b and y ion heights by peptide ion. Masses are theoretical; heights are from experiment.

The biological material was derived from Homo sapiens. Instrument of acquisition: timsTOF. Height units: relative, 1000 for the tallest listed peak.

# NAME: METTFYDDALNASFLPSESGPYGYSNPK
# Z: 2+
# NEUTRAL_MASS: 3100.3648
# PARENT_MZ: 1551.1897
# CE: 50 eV
#	ProductMz	rel_int	assignment
1	608.304	907	y5
2	925.441	1000	y8
3	1003.371	200	b8
4	1069.495	907	y10
5	1074.408	400	b9
6	1382.622	480	y13
7	1495.706	547	y14
8	1606.673	773	b14
$$$$

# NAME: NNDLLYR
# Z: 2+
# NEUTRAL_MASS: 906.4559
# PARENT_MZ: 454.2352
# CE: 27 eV
#	ProductMz	rel_int	assignment
1	338.182	481	y2
2	344.120	938	b3
3	451.266	722	y3
4	564.350	967	y4
5	679.377	1000	y5
6	793.420	917	y6
$$$$

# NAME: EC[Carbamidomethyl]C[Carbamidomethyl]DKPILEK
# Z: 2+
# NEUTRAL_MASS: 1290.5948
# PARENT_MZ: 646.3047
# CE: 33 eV
#	ProductMz	rel_int	assignment
1	290.081	428	b2
2	389.239	1000	y3
3	502.324	88	y4
4	565.138	472	b4
5	599.376	403	y5
6	727.471	271	y6
7	842.498	151	y7
8	903.370	333	b7
9	1002.529	799	y8
10	1016.454	421	b8
$$$$

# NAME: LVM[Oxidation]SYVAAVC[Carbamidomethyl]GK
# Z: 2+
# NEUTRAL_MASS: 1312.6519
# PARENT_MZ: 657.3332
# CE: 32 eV
#	ProductMz	rel_int	assignment
1	360.195	624	b3
2	364.165	641	y3
3	463.233	829	y4
4	534.270	675	y5
5	605.308	957	y6
6	704.376	393	y7
7	709.359	1000	b6
8	780.396	171	b7
9	867.439	846	y8
10	950.502	444	b9
11	954.471	504	y9
12	1101.507	214	y10
$$$$

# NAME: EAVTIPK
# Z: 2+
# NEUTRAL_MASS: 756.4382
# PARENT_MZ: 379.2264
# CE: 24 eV
#	ProductMz	rel_int	assignment
1	244.166	363	y2
2	357.250	547	y3
3	458.297	1000	y4
4	514.287	363	b5
5	557.366	358	y5
6	628.403	553	y6
$$$$

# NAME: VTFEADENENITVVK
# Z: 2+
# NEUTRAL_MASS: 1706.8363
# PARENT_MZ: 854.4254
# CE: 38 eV
#	ProductMz	rel_int	assignment
1	345.250	487	y3
2	348.192	412	b3
3	446.297	219	y4
4	477.234	504	b4
5	548.271	276	b5
6	559.381	307	y5
7	663.298	136	b6
8	673.424	92	y6
9	792.341	215	b7
10	802.467	1000	y7
11	916.510	342	y8
12	1035.427	237	b9
13	1045.552	101	y9
14	1160.579	96	y10
15	1231.616	386	y11
16	1262.554	298	b11
17	1360.659	254	y12
18	1363.601	254	b12
19	1462.670	197	b13
20	1507.728	228	y13
$$$$

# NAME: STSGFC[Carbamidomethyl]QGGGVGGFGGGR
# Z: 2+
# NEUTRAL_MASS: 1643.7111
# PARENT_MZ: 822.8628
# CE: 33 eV
#	ProductMz	rel_int	assignment
1	346.183	675	y4
2	480.209	634	b5
3	493.252	521	y5
4	550.273	837	y6
5	607.295	1000	y7
6	640.240	626	b6
7	763.385	642	y9
8	768.298	439	b7
9	825.320	870	b8
10	877.427	683	y11
11	882.341	301	b9
12	939.362	228	b10
13	1005.486	447	y12
14	1038.431	415	b11
15	1165.517	602	y13
16	1299.542	382	b14
17	1557.686	398	y17
$$$$

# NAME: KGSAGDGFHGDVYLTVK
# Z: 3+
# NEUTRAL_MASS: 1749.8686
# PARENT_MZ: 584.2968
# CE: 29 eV
#	ProductMz	rel_int	assignment
1	460.313	547	y4
2	515.223	534	b11^2
3	516.241	648	b6
4	516.280	561	y9^2
5	564.757	683	b12^2
6	618.325	642	y11^2
7	646.289	1000	b13^2
8	704.349	534	y13^2
9	720.331	554	b8
10	722.445	385	y6
11	753.355	473	b15^2
12	783.383	493	y15^2
13	802.889	365	b16^2
14	894.493	142	y8
15	1031.552	514	y9
$$$$

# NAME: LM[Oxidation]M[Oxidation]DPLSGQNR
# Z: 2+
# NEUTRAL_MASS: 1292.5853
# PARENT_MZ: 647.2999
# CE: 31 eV
#	ProductMz	rel_int	assignment
1	261.127	729	b2
2	408.162	1000	b3
3	474.242	505	y4
4	523.189	897	b4
5	561.274	710	y5
6	771.411	981	y7
7	820.358	869	b7
8	886.438	748	y8
9	1033.473	720	y9
10	1119.481	822	b10
$$$$

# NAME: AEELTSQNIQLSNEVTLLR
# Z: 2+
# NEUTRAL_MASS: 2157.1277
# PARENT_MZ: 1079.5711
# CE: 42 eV
#	ProductMz	rel_int	assignment
1	288.203	654	y2
2	401.287	536	y3
3	443.214	503	b4
4	502.335	604	y4
5	544.261	503	b5
6	601.403	324	y5
7	730.446	413	y6
8	759.352	1000	b7
9	844.489	291	y7
10	873.395	117	b8
11	931.521	654	y8
12	986.479	452	b9
13	1044.605	391	y9
14	1114.537	268	b10
15	1172.663	296	y10
16	1227.622	56	b11
17	1285.747	285	y11
18	1314.654	240	b12
19	1399.790	257	y12
20	1614.881	296	y14
21	1656.807	363	b15
$$$$

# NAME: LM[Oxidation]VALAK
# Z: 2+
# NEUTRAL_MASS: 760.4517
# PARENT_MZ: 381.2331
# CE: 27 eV
#	ProductMz	rel_int	assignment
1	218.150	843	y2
2	261.127	523	b2
3	331.234	575	y3
4	360.195	451	b3
5	402.271	1000	y4
6	431.232	431	b4
7	501.340	961	y5
8	648.375	405	y6
$$$$

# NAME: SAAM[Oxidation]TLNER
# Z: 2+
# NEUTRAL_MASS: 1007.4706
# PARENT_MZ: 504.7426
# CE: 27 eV
#	ProductMz	rel_int	assignment
1	230.114	780	b3
2	377.149	846	b4
3	531.289	504	y4
4	632.336	1000	y5
5	779.372	423	y6
6	850.409	569	y7
$$$$